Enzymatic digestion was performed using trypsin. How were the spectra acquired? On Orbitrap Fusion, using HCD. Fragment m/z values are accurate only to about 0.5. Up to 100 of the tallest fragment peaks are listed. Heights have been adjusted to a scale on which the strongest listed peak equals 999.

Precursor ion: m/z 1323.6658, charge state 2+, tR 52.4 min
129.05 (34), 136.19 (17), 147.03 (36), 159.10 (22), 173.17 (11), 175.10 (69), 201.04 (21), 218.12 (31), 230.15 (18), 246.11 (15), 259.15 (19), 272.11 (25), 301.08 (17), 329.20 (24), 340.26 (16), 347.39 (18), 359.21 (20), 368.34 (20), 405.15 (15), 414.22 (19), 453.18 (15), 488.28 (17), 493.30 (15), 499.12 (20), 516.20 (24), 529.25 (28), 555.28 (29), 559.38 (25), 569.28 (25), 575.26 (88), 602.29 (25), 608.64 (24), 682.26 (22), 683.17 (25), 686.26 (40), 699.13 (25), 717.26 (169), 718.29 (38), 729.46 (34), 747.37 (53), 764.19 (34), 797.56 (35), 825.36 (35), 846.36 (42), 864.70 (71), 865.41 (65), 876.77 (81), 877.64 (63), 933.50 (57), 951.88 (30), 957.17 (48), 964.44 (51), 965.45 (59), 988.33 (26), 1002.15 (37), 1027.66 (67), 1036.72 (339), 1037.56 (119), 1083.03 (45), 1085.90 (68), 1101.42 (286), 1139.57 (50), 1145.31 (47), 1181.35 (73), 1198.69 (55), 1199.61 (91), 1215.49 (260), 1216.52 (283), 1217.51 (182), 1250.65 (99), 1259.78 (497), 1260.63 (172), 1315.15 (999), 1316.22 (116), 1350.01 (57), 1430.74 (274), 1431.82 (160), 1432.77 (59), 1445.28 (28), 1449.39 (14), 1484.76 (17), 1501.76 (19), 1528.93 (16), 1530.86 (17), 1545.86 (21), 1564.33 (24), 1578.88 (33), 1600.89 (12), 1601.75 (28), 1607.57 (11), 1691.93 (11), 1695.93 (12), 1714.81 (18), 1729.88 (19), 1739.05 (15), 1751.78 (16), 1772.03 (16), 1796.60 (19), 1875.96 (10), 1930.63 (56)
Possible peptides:
- ASEASRDRVEDATLVLSVGDEVEAK, probability 98%
Modified residues: none
Monoisotopic mass: 2645.3144 Da
Error: +1.0 ppm
Intensity explained: 40%
Bond coverage: 11 of 24
Stretches of unproven order: A1-S2, E3-R6, R8-E10, A12-L16, G19-D20, E21-E23
What each peak is:
* 129.05 = y1-H2O
* 147.03 = y1
* 159.10 = b2
* 201.04 = y2-NH3
* 218.12 = y2
* 329.20 = y3-H2O
* 575.26 = y5
* 602.29 = b6
* 699.13 = b7-H2O
* 717.26 = b7
* 718.29 = b7 M+1
* 747.37 = y7
* 846.36 = y8
* 933.50 = y9
* 965.45 = y18++
* 1036.72 = b20++
* 1101.42 = b10
* 1199.61 = b11-NH3
* 1215.49 = b23++
* 1216.52 = b11
* 1217.51 = b11 M+1
* 1250.65 = b24++
* 1430.74 = y14
* 1431.82 = y14 M+1
* 1545.86 = y15